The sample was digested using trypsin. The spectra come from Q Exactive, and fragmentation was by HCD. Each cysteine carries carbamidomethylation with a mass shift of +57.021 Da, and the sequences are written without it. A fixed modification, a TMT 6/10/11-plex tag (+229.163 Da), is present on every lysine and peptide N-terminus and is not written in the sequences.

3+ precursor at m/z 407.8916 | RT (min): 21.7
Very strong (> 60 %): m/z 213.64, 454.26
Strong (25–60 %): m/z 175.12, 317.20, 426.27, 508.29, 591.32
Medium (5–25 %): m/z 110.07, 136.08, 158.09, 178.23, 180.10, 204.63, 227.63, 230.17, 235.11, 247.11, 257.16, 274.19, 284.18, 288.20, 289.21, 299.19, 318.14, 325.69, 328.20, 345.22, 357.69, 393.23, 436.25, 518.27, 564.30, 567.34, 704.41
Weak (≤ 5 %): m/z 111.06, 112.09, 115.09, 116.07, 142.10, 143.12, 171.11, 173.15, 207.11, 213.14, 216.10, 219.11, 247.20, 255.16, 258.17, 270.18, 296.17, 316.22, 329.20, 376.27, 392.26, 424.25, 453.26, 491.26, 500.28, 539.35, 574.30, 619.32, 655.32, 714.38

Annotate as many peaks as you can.
175.12 [y1 +R]; 274.19 [y2 +V]; 345.22 [y3 +A]; 508.29 [y4 +Y]; 655.32 [y5 +M(ox)]; 219.11 [y5^3+]; 317.20 [b1 +S]; 454.26 [b2 +H]; 227.63 [b2^2+]; 567.34 [b3 +L]; 284.18 [b3^2+]; 714.38 [b4 +M(ox)]; 357.69 [b4^2+]; 158.09 [y1-NH3]; 257.16 [y2-NH3]; 328.20 [y3-NH3]; 491.26 [y4-NH3]; 591.32 [y5-CH4SO]; 704.41 [y6-CH4SO]; 436.25 [b2-H2O]; 289.21 [a1]; 426.27 [a2]; 539.35 [a3]; 143.12 [int(AV-CO)]; 171.11 [int(AV)]; 207.11 [int(YA-CO)]; 235.11 [int(YA)]; 110.07 [H immonium]; 112.09 [R-NH3 immonium]; 136.08 [Y immonium]; 230.17 [intact tag]

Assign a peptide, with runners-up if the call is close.
1. SHLM(ox)YAVR, almost certain, 99%